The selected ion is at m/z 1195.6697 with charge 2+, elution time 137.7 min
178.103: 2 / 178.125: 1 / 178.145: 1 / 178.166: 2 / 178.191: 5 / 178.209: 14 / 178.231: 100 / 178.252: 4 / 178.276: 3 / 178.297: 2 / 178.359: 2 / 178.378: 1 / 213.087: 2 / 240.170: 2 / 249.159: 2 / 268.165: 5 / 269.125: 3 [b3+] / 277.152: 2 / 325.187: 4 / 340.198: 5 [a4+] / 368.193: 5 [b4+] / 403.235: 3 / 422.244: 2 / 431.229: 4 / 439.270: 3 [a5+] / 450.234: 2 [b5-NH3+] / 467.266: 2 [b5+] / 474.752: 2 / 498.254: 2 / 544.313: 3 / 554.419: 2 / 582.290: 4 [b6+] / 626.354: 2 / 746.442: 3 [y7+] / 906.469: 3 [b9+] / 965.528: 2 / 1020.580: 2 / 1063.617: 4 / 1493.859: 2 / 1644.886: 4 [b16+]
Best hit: GPNVVDPNILKPDITAPGLYILA
Assignment confidence: high, 90%
PTMs: none | Monoisotopic mass: 2389.3257 Da | Mass error: -0.4 ppm | Explained intensity: 15% | Measured neutral mass: 2389.325 Da

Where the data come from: This sample is of Arabidopsis thaliana origin. The protease used was trypsin. The data were collected using HCD fragmentation.